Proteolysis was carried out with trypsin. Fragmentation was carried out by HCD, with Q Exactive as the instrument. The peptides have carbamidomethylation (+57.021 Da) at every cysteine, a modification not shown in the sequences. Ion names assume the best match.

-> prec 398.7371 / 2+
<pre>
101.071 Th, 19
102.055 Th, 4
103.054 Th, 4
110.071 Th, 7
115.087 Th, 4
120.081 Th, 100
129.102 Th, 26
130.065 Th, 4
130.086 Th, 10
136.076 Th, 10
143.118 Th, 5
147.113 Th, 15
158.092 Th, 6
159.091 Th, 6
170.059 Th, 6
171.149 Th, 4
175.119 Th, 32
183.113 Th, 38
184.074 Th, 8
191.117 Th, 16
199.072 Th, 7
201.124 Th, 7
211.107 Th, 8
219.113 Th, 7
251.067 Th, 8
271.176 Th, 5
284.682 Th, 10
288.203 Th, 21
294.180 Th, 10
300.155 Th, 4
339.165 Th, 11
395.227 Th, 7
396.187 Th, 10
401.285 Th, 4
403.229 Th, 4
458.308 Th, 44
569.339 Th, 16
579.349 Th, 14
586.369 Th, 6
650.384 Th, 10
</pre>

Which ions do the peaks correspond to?
imm Q (101.071), y1-NH3 (158.092), y1 (175.119), a2 (183.113), b2 (211.107), y2-NH3 (271.176), y2 (288.203), b3 (339.165), b4 (396.187), y3 (401.285), y4 (458.308), y5-NH3 (569.339), y5 (586.369)

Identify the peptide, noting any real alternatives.
[-17.0265]-QVQGLIR (99%)

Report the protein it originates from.
PGR5 (D9Q98_004605, A0A9D4TQ01), residues 115 to 121.

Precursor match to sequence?
m/z calculated: 398.7374. Resulting error: -0.8 ppm.